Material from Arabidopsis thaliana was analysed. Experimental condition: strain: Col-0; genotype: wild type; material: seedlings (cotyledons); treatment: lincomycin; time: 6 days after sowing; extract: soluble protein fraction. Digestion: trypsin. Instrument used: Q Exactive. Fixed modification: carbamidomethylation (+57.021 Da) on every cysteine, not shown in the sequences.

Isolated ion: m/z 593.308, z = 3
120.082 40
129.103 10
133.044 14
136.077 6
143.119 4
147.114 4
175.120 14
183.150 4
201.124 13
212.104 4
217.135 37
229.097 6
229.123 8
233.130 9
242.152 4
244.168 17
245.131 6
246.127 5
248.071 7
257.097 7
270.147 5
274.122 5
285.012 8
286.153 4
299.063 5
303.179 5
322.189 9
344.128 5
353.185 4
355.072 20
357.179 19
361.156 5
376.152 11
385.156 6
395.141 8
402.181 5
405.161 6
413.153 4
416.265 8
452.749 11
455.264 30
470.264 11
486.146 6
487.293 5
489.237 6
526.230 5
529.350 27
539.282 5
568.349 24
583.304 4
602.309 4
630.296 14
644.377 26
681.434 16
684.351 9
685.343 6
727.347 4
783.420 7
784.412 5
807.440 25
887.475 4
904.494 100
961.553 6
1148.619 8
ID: VEQLCPFPYDLIQR - 99%
Mods: only the fixed ones
Molecular formula: C81H124N20O23S
Explained intensity: 60%
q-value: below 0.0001
Identified fragments: imm(F) at 120.082; imm(C(cam)) at 133.044; imm(Y) at 136.077; y1 at 175.120; a2 at 201.124; int(PF-CO) at 217.135; int(QL) at 242.152; int(PF) at 245.131; int(LC-CO) at 246.127; int(LC) at 274.122; y2-NH3 at 286.153; y2 at 303.179; b3 at 357.179; int(PYD) at 376.152; int(QLC) at 402.181; int(CPF) at 405.161; y3 at 416.265; y7++ at 452.749; b4 at 470.264; int(PYDL) at 489.237; y4 at 529.350; b5 at 630.296; y5 at 644.377; b6 at 727.347; y6 at 807.440; y7-NH3 at 887.475; y7 at 904.494; y9 at 1148.619